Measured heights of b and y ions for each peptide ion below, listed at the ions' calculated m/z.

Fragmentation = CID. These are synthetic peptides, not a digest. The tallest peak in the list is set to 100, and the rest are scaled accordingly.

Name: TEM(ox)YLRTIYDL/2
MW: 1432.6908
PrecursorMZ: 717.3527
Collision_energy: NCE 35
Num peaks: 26
231.10 3 b2
247.13 8 y2
378.13 3 b3
405.69 1 b6^2
410.19 25 y3
447.26 2 y7^2
456.22 3 b7^2
512.76 19 b8^2
523.28 4 y4
528.79 3 y8^2
541.20 4 b4
594.29 16 b9^2
602.31 11 y9^2
624.32 9 y5
651.81 100 b10^2
654.28 12 b5
666.83 5 y10^2
780.43 19 y6
810.38 17 b6
893.51 9 y7
911.43 11 b7
1024.51 83 b8
1056.57 10 y8
1187.58 36 b9
1203.61 10 y9
1302.60 3 b10

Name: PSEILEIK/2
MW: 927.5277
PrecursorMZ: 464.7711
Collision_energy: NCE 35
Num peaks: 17
147.11 13 y1
185.09 23 b2
251.67 1 y4^2
260.20 100 y2
308.21 1 y5^2
314.13 23 b3
372.73 6 y6^2
389.24 24 y3
416.24 5 y7^2
427.22 46 b4
502.32 39 y4
540.30 22 b5
615.41 42 y5
669.35 71 b6
744.45 76 y6
782.43 13 b7
831.48 77 y7

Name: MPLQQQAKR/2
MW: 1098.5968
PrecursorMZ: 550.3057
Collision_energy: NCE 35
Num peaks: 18
175.12 6 y1
229.10 2 b2
303.21 3 y2
342.18 14 b3
374.25 6 y3
379.72 3 y6^2
436.26 25 y7^2
470.24 6 b4
484.79 100 y8^2
502.31 10 y4
598.30 3 b5
630.37 23 y5
726.36 2 b6
758.43 27 y6
797.40 4 b7
871.51 16 y7
925.49 9 b8
968.56 9 y8

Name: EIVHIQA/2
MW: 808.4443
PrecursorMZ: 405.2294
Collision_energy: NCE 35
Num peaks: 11
218.11 28 y2
243.13 16 b2
296.68 20 b5^2
331.20 24 y3
342.20 8 b3
360.71 100 b6^2
468.26 56 y4
479.26 4 b4
567.32 52 y5
592.35 16 b5
720.40 20 b6

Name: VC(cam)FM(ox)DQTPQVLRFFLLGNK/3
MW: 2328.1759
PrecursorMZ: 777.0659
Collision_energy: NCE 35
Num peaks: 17
260.11 5 b2
318.18 1 y3
407.17 3 b3
431.26 1 y4
554.21 4 b4
669.24 4 b5
691.41 16 y6
716.43 23 y12^2
746.36 4 b12^2
766.95 12 y13^2
830.98 13 y14^2
888.49 22 y15^2
898.34 2 b7
962.01 22 y16^2
1006.51 2 b16^2
1035.55 100 y17^2
1115.56 3 y18^2

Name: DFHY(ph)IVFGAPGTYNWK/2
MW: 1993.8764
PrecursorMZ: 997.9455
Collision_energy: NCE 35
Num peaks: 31
333.19 1 y2
400.16 4 b3
447.24 4 y3
610.30 5 y4
642.78 2 b11^2
643.19 17 b4
711.35 3 y5
756.28 26 b5
768.37 2 y6
774.83 1 b13^2
798.37 1 y13^2
831.85 2 b14^2
855.34 43 b6
865.42 100 y7
866.90 51 y14^2
924.89 5 b15^2
936.46 13 y8
940.43 23 y15^2
1002.41 3 b7
1059.43 17 b8
1130.47 63 b9
1140.55 36 y10
1227.52 2 b10
1239.62 18 y11
1284.54 1 b11
1352.70 9 y12
1385.59 2 b12
1548.66 2 b13
1595.73 4 y13
1662.70 3 b14
1848.78 1 b15

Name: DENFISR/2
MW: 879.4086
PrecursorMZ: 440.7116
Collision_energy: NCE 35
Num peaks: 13
175.12 7 y1
245.08 56 b2
261.66 1 y4^2
262.15 49 y2
318.68 5 y5^2
359.12 20 b3
375.24 67 y3
383.20 4 y6^2
506.19 37 b4
522.30 36 y4
619.27 24 b5
636.35 100 y5
706.30 3 b6

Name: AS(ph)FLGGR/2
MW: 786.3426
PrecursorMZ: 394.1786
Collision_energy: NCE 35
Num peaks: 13
175.12 2 y1
232.14 9 y2
239.04 19 b2
275.16 15 y5^2
289.16 100 y3
358.66 5 y6^2
386.11 22 b3
402.25 43 y4
499.20 33 b4
549.31 39 y5
556.22 1 b5
613.24 3 b6
716.31 3 y6